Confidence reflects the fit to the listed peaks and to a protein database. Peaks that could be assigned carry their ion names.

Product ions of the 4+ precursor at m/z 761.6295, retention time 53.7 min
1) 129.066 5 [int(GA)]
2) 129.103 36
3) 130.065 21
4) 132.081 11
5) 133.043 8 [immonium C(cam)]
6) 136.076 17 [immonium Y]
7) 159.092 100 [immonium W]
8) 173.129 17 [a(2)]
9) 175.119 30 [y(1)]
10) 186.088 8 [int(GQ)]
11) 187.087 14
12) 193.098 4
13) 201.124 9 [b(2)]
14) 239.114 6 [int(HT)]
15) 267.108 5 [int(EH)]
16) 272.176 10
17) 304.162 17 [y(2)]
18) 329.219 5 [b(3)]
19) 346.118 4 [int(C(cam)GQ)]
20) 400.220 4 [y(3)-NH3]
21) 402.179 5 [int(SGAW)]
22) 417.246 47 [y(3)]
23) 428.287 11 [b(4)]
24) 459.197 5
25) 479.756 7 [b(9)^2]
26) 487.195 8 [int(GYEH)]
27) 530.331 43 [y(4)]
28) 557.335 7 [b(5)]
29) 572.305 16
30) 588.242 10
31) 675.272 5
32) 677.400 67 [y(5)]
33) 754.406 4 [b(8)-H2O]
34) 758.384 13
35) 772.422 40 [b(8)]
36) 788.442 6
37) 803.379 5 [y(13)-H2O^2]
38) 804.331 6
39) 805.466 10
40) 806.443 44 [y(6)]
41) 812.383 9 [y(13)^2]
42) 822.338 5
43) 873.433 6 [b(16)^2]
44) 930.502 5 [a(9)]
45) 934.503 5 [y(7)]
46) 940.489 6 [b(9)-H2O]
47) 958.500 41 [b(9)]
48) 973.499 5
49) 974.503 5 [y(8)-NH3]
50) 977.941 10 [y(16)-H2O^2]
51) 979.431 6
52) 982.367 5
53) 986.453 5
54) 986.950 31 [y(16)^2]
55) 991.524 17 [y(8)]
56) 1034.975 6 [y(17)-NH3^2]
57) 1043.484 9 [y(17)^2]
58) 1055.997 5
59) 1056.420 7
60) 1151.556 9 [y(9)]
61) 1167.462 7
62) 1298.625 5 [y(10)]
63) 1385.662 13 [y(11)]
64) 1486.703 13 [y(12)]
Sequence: SLKVESGAWIGYEHTSFC(cam)GQQ(deam)FILER (80%); or SLKVESGAWIGYEHTSFC(cam)GQ(deam)QFILER (15%)
Positional isomers that this scan does not fully resolve.
Neutral mass: 3042.489 Da

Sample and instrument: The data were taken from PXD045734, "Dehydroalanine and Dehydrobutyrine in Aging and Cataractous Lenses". The biological material was derived from Homo sapiens. Digest: trypsin. The peptide ions were fragmented by HCD; the mass spectrometer was Q Exactive.